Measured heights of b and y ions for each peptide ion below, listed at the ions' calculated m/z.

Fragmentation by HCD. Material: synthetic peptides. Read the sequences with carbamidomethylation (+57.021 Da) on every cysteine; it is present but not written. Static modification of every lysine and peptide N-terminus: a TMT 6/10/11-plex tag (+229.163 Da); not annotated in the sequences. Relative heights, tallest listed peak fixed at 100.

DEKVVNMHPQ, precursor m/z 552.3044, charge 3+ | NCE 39
(147.076, 40) y1
(244.129, 86) y2
(345.197, 8) b1
(363.174, 1) y6++
(381.188, 1) y3
(416.252, 8) b3++
(465.787, 16) b4++
(474.240, 3) b2
(515.321, 21) b5++
(572.342, 100) b6++
(637.863, 21) b7++
(706.392, 3) b8++
(831.498, 3) b3
(930.566, 3) b4
(1029.635, 2) b5
(1143.677, 6) b6
(1274.718, 1) b7

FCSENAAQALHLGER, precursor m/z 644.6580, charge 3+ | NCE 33
(175.119, 26) y1
(304.162, 1) y2
(306.167, 40) y5++
(361.183, 39) y3
(362.709, 10) y6++
(377.239, 10) b1
(398.227, 10) y7++
(462.257, 7) y8++
(474.267, 58) y4
(497.775, 9) y9++
(533.294, 5) y10++
(537.269, 39) b2
(590.315, 2) y11++
(611.326, 100) y5
(624.301, 34) b3
(724.410, 66) y6
(729.854, 6) b11++
(753.344, 67) b4
(795.447, 86) y7
(867.387, 84) b5
(923.506, 70) y8
(938.424, 61) b6
(994.543, 36) y9
(1009.461, 51) b7
(1065.580, 8) y10
(1137.520, 12) b8
(1179.623, 2) y11
(1208.557, 17) b9
(1321.641, 10) b10

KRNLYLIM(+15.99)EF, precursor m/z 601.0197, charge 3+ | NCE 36
(166.086, 18) y1
(295.129, 1) y2
(372.268, 1) b2++
(429.290, 2) b3++
(442.164, 3) y3
(485.832, 6) b4++
(567.363, 58) b5++
(623.905, 100) b6++
(680.447, 59) b7++
(753.965, 10) b8++
(818.486, 3) b9++
(1133.719, 2) b5
(1246.804, 4) b6

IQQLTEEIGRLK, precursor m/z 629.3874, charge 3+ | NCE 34
(343.254, 40) b1
(376.276, 47) y1
(408.287, 100) y5++
(471.313, 13) b2
(472.808, 67) y6++
(489.360, 27) y2
(587.853, 13) y8++
(599.371, 20) b3
(644.395, 7) y9++
(699.401, 20) b10++
(708.425, 13) y10++
(712.456, 13) b4
(772.454, 33) y11++
(942.546, 13) b6
(1071.588, 13) b7

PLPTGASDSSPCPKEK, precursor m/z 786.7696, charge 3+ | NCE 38
(327.223, 8) b1
(376.276, 34) y1
(440.307, 100) b2
(480.318, 48) y4++
(505.318, 14) y2
(537.360, 2) b3
(560.333, 5) y5++
(608.860, 68) y6++
(638.407, 11) b4
(652.376, 15) y7++
(695.429, 15) b5
(695.892, 40) y8++
(753.405, 3) y9++
(766.466, 14) b6
(796.921, 6) y10++
(832.440, 3) y11++
(853.498, 4) b7
(860.951, 10) y12++
(862.576, 4) y3
(911.474, 5) y13++
(927.495, 4) b14++
(959.629, 33) y4
(960.001, 48) y14++
(968.525, 25) b8
(992.017, 2) b15++
(1016.543, 4) y15++
(1055.557, 7) b9
(1119.660, 5) y5
(1142.589, 9) b10
(1216.712, 19) y6
(1303.744, 3) y7
(1390.776, 5) y8
(1399.672, 3) b12
(1505.803, 1) y9
(1592.835, 2) y10

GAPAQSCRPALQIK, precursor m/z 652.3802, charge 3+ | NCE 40
(287.192, 62) b1
(358.229, 100) b2
(376.276, 88) y1
(455.282, 6) b3
(489.360, 45) y2
(526.319, 49) b4
(529.274, 19) b8++
(617.418, 27) y3
(651.382, 10) y9++
(654.377, 41) b5
(730.502, 28) y4
(733.890, 15) b12++
(741.409, 24) b6
(750.930, 31) y11++
(790.432, 9) b13++
(799.456, 54) y12++
(801.540, 13) y5
(898.592, 72) y6

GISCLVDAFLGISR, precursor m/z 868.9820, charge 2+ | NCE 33
(175.119, 19) y1
(287.192, 19) b1
(400.276, 25) b2
(432.257, 11) y4
(487.308, 7) b3
(545.341, 4) y5
(647.338, 18) b4
(760.422, 18) b5
(763.446, 100) y7
(859.491, 16) b6
(878.473, 15) y8
(974.518, 52) b7
(977.541, 10) y9
(1045.555, 23) b8
(1090.625, 6) y10
(1192.623, 15) b9
(1250.656, 5) y11
(1337.688, 24) y12
(1362.729, 7) b11

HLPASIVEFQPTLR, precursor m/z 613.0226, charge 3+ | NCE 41
(175.119, 20) y1
(240.660, 5) b2++
(243.655, 1) y4++
(288.203, 4) y2
(289.187, 10) b3++
(324.705, 19) b4++
(367.229, 63) b1
(368.221, 23) b5++
(389.251, 3) y3
(424.763, 2) b6++
(480.313, 100) b2
(486.303, 39) y4
(577.366, 2) b3
(614.362, 8) y5
(648.403, 10) b4
(735.435, 24) b5
(761.430, 23) y6
(848.519, 6) b6
(890.473, 21) y7
(947.588, 1) b7
(989.541, 13) y8
(1102.625, 1) y9
(1189.658, 1) y10

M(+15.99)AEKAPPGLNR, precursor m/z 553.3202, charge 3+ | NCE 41
(175.119, 74) y1
(278.664, 4) y5++
(289.162, 7) y2
(327.190, 6) y6++
(377.206, 6) b1
(402.246, 5) y3
(448.243, 1) b2
(459.267, 16) y4
(467.775, 11) b4++
(503.294, 65) b5++
(541.338, 30) y8++
(551.820, 5) b6++
(556.320, 30) y5
(577.285, 1) b3
(605.859, 22) y9++
(628.857, 11) b8++
(641.377, 93) y10++
(653.373, 100) y6
(685.399, 5) b9++
(724.410, 30) y7
(742.421, 2) b10++
(1210.711, 6) y9

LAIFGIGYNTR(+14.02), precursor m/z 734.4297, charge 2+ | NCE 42
(189.135, 49) y1
(290.182, 11) y2
(343.254, 79) b1
(404.225, 4) y3
(414.291, 100) b2
(527.375, 45) b3
(567.289, 2) y4
(624.310, 10) y5
(674.444, 18) b4
(731.465, 46) b5
(737.394, 4) y6
(794.416, 14) y7
(844.549, 9) b6
(901.571, 18) b7
(941.484, 18) y8
(1054.568, 10) y9
(1064.634, 2) b8
(1125.605, 17) y10
(1178.677, 2) b9

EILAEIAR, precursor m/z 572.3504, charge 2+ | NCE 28
(175.119, 63) y1
(246.156, 3) y2
(472.297, 19) b2
(488.283, 3) y4
(559.320, 9) y5
(585.381, 22) b3
(656.418, 21) b4
(672.404, 18) y6
(785.461, 100) b5
(898.545, 28) b6
(969.582, 30) b7

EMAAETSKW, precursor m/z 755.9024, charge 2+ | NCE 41
(359.213, 100) b1
(490.253, 65) b2
(561.290, 64) b3
(562.355, 14) y2
(632.328, 48) b4
(649.387, 20) y3
(653.857, 4) b8++
(750.435, 21) y4
(761.370, 47) b5
(862.418, 19) b6
(879.477, 9) y5
(949.450, 8) b7
(950.514, 12) y6
(1021.552, 9) y7
(1152.592, 10) y8

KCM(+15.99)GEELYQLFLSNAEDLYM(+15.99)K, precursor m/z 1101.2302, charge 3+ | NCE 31
(376.276, 14) y1
(523.311, 13) y2
(540.783, 3) b5++
(587.428, 2) b1
(605.304, 11) b6++
(658.324, 2) y9++
(661.846, 21) b7++
(686.374, 17) y3
(743.378, 33) b8++
(788.400, 2) y11++
(799.459, 13) y4
(807.407, 97) b9++
(863.949, 100) b10++
(914.485, 17) y5
(937.483, 78) b11++
(994.025, 38) b12++
(1037.541, 21) b13++
(1043.528, 24) y6
(1080.558, 11) b5
(1094.563, 13) b14++
(1114.565, 16) y7
(1130.081, 16) b15++
(1194.603, 8) b16++
(1209.601, 5) b6
(1228.608, 17) y8
(1252.116, 11) b17++
(1308.658, 5) b18++
(1315.640, 40) y9
(1322.685, 5) b7
(1390.190, 2) b19++
(1428.724, 17) y10
(1485.748, 5) b8
(1575.793, 11) y11
(1613.807, 3) b9
(1688.877, 3) y12
(1726.891, 2) b10
(1816.935, 2) y13